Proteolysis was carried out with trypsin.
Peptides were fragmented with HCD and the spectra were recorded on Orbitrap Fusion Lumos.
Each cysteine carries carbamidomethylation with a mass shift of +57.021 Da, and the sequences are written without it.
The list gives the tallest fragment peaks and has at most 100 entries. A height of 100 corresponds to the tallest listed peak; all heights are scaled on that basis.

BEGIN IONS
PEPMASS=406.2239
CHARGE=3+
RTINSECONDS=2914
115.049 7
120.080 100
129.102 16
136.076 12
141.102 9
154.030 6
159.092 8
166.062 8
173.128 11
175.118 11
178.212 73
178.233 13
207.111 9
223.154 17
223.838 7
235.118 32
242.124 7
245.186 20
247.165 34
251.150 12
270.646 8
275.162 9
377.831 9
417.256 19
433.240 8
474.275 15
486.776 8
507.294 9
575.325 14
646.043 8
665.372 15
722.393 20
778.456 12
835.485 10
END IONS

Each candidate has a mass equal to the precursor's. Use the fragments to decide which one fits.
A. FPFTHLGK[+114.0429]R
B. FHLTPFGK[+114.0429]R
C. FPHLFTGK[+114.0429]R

C (FPHLFTGK[+114.0429]R).

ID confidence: 0.99
Fragment ions:
immonium F 120.08
y5 722.39
y2 417.26
y3 474.28
y4 575.33
y1 175.12
y6 835.49
y7^2+ 486.78